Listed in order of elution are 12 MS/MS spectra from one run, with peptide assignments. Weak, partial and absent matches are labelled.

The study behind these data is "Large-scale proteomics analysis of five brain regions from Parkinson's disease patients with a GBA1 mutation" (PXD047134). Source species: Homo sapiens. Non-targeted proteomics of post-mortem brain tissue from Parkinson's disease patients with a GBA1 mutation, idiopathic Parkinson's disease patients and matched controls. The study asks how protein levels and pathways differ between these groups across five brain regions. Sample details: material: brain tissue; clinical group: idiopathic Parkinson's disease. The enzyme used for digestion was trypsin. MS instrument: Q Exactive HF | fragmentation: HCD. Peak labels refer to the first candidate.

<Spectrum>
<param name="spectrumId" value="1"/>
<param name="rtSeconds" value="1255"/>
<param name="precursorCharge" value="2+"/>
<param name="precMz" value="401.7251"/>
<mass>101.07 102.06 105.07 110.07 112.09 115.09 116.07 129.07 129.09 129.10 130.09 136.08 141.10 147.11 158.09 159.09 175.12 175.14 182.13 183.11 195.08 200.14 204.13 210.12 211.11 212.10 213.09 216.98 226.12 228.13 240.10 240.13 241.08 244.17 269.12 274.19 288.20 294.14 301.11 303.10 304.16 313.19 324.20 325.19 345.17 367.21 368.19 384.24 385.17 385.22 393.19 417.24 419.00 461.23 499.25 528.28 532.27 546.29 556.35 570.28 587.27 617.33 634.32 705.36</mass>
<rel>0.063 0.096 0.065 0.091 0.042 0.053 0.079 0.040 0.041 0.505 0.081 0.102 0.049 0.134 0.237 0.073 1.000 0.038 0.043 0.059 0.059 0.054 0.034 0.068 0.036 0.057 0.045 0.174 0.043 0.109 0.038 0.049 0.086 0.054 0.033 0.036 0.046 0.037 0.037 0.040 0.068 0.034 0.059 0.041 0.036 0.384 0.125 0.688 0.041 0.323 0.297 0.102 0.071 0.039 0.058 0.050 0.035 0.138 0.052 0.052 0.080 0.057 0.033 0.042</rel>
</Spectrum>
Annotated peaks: 147.11 = y1, 204.13 = y2, 546.29 = y6, 617.33 = y7, 129.10 = y1-H2O, 130.09 = y1-NH3, 528.28 = y6-H2O, 240.13 = b3-NH3
Proposed sequence: KGAAVDGGK
Estimated probability: 70%
Not ruled out: -
Likely also present: RMGPGATAGGAEK, charge 3, m/z 401.54; its peaks: 345.17 = b3, 499.25 = b5, 532.27 = y6, 570.28 = b6

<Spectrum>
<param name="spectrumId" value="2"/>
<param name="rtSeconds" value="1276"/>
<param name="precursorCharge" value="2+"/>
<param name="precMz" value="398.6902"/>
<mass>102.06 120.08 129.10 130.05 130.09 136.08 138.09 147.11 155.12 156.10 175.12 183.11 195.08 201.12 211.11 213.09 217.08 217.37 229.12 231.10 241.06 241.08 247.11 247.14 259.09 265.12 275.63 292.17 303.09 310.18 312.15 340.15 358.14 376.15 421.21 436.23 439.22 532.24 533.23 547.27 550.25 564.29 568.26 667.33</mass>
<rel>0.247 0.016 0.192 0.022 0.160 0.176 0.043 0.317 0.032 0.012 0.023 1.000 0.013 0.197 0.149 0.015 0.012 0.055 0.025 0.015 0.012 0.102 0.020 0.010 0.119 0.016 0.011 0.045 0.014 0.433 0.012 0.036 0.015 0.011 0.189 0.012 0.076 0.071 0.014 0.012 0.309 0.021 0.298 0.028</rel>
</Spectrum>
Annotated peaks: -
Proposed sequence: no peptide assigned

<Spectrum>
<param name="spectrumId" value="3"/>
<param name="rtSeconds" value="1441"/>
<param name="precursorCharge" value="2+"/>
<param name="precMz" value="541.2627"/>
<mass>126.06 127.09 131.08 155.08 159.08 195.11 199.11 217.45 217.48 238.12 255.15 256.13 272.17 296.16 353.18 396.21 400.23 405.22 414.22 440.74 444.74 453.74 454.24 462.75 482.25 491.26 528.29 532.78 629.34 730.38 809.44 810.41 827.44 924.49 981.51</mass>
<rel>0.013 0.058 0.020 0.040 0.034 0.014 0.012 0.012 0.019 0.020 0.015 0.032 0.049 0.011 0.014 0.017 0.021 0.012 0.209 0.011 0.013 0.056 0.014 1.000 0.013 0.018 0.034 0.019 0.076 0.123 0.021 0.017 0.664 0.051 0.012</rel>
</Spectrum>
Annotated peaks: -
Proposed sequence: unidentified

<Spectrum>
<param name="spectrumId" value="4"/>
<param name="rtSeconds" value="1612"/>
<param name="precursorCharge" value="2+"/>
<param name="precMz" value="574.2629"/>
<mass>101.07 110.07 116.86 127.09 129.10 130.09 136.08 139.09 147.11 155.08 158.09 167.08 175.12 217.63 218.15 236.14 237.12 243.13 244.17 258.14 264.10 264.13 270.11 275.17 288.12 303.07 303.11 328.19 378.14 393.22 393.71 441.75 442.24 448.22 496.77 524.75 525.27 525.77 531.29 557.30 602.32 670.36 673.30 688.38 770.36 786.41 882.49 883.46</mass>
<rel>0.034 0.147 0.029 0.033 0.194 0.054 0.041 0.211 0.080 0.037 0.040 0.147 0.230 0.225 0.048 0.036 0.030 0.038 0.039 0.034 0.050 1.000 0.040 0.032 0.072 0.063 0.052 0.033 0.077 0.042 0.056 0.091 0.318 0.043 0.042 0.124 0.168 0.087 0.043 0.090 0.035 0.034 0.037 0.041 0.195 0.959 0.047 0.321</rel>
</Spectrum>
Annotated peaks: -
Proposed sequence: unknown

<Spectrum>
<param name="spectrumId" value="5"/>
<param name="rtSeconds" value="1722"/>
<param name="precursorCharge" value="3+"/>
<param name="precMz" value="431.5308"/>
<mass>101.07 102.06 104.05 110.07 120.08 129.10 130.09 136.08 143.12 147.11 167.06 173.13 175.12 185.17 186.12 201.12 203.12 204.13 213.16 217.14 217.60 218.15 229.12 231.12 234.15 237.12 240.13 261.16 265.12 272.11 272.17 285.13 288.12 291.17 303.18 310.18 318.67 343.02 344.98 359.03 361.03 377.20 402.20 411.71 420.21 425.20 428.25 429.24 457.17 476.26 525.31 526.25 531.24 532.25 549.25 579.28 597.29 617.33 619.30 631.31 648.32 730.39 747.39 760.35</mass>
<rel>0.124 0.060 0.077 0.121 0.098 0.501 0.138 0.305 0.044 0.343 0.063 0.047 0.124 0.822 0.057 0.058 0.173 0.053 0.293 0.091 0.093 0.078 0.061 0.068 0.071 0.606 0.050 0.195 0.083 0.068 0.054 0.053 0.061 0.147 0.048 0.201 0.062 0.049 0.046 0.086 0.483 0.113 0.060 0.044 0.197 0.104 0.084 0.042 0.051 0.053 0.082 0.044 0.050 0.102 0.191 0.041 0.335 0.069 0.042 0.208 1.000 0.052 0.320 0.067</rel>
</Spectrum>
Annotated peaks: -
Proposed sequence: unknown

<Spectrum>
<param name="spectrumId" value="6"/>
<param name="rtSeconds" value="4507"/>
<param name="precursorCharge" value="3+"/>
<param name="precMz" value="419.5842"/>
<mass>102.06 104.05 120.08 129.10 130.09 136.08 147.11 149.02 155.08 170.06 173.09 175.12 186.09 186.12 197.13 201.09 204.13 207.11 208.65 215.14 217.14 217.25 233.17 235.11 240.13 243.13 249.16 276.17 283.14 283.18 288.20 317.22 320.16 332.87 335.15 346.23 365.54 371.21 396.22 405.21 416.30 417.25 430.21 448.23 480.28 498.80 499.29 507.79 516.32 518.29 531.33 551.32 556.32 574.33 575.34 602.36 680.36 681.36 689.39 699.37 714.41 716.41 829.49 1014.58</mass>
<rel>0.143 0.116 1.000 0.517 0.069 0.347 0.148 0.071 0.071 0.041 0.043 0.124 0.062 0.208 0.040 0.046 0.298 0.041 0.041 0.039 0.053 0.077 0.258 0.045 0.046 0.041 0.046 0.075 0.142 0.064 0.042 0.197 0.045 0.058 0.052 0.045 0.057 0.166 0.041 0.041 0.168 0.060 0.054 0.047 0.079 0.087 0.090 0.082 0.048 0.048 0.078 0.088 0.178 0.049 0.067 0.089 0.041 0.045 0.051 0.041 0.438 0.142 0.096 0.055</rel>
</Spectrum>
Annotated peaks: 175.12 = y1, 276.17 = y2, 405.21 = y3, 518.29 = y4, 714.41 = y6, 498.80 = y9 2+, 332.87 = y9 3+, 233.17 = a2, 283.18 = internal PGK, 102.06 = immonium E, 120.08 = immonium F
Proposed sequence: FIPGKPVLETR
Estimated probability: 90%
Not ruled out: -
PTMs: none | Chemical formula: C59H97N15O15 | Calculated mass: 1255.7289 Da | Mass error: +1.5 ppm | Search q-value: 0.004
Likely also present: FPGQLNADLRK, charge 3, m/z 420.24; its peaks: 147.11 = y1, 416.30 = y3, 430.21 = b4, 531.33 = y4, 602.36 = y5, 716.41 = y6, 829.49 = y7

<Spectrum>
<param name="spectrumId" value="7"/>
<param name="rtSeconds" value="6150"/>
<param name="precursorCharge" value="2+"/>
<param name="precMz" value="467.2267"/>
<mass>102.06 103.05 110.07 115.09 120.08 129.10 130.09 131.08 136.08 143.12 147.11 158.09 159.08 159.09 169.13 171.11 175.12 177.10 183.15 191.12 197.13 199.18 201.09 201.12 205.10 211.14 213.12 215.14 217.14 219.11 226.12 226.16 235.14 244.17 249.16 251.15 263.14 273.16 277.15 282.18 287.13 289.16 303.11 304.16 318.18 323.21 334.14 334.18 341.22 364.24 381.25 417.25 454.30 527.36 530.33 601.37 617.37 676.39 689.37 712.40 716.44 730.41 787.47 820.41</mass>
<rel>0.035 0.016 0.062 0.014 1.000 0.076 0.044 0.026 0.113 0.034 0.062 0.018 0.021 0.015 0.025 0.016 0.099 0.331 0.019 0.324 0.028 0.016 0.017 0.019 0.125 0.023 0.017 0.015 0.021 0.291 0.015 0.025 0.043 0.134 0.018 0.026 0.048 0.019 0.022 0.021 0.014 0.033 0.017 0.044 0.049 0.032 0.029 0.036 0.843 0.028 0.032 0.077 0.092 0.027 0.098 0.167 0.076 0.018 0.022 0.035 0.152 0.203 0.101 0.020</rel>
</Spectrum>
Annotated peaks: -
Proposed sequence: no confident match
Several fragments fit a peptide of similar m/z: FAVYLPPK, charge 2, m/z 467.77; its peaks: 147.11 = y1, 219.11 = b2, 244.17 = y2, 318.18 = b3, 341.22 = y3, 454.30 = y4, 617.37 = y5, 716.44 = y6, 787.47 = y7

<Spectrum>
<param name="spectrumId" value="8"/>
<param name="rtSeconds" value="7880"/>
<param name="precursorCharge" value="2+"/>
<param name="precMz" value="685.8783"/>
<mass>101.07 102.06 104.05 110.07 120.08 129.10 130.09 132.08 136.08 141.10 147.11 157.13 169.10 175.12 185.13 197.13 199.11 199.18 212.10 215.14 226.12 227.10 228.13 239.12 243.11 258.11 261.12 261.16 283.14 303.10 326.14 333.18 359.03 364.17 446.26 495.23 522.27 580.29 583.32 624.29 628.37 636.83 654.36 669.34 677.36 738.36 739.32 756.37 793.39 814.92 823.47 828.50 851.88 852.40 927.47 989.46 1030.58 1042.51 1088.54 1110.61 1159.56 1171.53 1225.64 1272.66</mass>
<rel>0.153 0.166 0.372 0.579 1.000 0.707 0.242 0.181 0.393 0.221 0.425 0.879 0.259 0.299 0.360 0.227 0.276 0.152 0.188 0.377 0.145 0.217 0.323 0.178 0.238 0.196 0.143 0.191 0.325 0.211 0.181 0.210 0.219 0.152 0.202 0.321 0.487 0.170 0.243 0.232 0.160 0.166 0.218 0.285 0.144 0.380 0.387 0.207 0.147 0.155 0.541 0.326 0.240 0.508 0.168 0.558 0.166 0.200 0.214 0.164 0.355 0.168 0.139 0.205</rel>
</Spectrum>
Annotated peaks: -
Proposed sequence: no peptide assigned
Several fragments fit a peptide of similar m/z: HTSPVFSPANPESSMEDC(+57.02)LAHLGEK, charge 4, m/z 685.82; its peaks: 147.11 = y1, 326.14 = b3, 333.18 = y3, 446.26 = y4, 522.27 = b5, 583.32 = y5, 669.34 = b6, 756.37 = b7, 927.47 = y8

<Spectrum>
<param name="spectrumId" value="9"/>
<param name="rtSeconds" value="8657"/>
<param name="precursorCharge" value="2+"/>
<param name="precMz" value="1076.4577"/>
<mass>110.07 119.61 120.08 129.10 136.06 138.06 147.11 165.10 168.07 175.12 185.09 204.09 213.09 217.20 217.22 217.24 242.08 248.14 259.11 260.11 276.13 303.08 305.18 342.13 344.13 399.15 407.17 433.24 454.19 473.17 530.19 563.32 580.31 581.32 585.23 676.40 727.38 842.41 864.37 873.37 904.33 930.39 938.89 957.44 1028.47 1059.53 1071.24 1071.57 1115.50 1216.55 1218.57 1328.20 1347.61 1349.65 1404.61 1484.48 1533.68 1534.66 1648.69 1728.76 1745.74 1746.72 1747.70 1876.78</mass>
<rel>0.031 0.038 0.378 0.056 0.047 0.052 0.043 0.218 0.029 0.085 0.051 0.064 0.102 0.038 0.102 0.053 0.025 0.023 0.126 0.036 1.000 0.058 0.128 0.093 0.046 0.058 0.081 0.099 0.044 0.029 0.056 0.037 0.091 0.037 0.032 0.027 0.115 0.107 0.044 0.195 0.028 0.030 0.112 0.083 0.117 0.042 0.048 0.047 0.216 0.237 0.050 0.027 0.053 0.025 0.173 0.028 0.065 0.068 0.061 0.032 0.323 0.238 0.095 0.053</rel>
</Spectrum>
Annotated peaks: -
Proposed sequence: unassigned

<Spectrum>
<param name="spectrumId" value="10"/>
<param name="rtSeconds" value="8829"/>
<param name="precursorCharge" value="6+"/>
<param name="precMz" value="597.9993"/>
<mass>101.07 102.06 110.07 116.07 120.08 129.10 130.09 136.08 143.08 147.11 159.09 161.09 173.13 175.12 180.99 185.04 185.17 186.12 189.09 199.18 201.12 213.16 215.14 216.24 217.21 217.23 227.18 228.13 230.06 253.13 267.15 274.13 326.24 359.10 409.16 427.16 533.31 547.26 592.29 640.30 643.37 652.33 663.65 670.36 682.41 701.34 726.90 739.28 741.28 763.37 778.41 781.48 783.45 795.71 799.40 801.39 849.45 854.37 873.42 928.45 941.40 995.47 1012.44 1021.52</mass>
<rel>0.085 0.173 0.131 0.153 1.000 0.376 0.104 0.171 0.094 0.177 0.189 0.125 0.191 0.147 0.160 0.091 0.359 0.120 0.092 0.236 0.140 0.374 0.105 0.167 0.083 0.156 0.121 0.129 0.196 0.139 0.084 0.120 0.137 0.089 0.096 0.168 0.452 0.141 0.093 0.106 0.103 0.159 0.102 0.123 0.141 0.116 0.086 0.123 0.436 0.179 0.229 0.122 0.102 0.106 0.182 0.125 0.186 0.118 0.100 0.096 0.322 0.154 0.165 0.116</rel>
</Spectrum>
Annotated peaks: -
Proposed sequence: no peptide assigned

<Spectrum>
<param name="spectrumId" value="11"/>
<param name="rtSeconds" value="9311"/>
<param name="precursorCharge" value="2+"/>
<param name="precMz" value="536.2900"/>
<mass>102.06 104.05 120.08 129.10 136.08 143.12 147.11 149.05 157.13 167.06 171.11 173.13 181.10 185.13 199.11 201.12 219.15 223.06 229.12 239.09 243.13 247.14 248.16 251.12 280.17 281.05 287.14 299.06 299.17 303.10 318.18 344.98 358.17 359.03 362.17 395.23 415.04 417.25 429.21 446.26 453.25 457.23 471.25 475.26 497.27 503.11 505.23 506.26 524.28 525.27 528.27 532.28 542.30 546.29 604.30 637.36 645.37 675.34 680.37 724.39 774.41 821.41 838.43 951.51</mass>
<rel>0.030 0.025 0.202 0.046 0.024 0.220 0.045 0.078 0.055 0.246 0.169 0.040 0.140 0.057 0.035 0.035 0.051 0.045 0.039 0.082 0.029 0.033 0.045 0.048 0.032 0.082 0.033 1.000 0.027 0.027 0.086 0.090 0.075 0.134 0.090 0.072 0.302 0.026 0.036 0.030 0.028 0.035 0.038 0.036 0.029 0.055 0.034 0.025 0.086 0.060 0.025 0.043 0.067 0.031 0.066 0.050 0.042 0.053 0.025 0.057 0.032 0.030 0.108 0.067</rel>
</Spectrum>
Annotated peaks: -
Proposed sequence: unidentified

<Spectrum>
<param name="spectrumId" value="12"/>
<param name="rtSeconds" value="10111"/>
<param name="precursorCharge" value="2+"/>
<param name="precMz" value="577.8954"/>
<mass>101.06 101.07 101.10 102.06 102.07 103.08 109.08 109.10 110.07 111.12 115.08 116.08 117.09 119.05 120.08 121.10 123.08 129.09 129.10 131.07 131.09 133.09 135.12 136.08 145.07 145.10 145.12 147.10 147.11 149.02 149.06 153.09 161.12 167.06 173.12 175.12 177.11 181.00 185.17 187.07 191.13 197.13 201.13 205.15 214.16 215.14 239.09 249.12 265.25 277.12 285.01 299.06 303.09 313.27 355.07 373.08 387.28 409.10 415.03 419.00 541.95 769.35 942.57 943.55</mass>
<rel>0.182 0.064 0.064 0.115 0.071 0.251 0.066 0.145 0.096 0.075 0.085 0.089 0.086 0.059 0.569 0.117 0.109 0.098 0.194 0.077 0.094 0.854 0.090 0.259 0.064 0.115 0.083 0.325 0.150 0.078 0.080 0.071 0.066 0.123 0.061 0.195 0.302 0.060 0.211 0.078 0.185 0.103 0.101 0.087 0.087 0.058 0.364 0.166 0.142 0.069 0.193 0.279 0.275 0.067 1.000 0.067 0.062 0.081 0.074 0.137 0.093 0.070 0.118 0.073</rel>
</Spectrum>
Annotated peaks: -
Proposed sequence: unknown